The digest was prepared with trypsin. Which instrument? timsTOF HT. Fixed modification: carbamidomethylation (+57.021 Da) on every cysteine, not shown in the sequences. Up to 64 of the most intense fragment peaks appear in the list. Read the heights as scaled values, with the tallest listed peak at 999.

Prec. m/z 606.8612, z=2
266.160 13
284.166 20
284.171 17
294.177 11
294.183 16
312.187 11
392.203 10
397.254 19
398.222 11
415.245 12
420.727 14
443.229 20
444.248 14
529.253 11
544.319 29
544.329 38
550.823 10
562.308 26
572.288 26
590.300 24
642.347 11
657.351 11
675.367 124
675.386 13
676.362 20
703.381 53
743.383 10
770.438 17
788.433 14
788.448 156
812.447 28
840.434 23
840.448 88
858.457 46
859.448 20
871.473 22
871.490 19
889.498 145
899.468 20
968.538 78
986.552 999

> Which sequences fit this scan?
IIPTLMFIHK 0.99

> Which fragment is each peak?
266.160 y2-H2O; 284.171 y2; 392.203 internal-LMF; 397.254 y3; 398.222 internal-FIH; 544.329 y4; 590.300 internal-PTLMF; 675.367 y5; 703.381 internal-PTLMFI; 788.448 y6; 871.490 y7-H2O; 889.498 y7; 968.538 y8-H2O; 986.552 y8

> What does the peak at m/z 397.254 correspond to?
m/z 397.254 is due to y3, that is, the last 3 residues (IHK), charge 1+.